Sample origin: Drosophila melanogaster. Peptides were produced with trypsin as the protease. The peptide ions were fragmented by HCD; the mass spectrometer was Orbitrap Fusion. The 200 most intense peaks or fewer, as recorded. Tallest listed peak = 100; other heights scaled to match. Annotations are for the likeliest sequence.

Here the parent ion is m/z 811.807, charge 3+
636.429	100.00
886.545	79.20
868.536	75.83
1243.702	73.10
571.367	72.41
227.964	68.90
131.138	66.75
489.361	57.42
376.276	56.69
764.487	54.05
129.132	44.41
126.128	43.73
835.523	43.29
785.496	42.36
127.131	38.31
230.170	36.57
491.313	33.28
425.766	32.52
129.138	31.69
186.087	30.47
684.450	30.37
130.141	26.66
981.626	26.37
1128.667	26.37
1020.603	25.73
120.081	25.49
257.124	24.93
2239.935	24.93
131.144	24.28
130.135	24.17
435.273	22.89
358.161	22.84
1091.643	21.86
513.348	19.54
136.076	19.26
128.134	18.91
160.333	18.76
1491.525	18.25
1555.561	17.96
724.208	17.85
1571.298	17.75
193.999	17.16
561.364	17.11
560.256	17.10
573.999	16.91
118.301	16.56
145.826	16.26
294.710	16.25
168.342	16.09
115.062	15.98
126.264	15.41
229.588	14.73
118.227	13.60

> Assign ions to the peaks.
376.276 → y1
489.361 → y2
636.429 → y3
764.487 → y4
835.523 → y5
1020.603 → y7
1091.643 → y8
571.367 → b3
684.450 → b4
785.496 → b5
886.545 → b6
1128.667 → b8
1243.702 → b9
868.536 → b6-H2O
981.626 → b7-H2O
186.087 → AN internal
257.124 → ANA internal
358.161 → IED internal
120.081 → imm(F)
230.170 → tag ion
126.128 → reporter
127.131 → reporter
128.134 → reporter
129.132 → reporter
129.138 → reporter
130.135 → reporter
130.141 → reporter
131.138 → reporter
131.144 → reporter

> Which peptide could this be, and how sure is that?
(tmt)-LLDITTIEDVANAAQFIK(tmt)
Estimated confidence: high
Not ruled out: none

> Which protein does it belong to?
GTPase-GDP dissociation stimulator vimar (vimar, A1Z6S7), residues 139 to 156.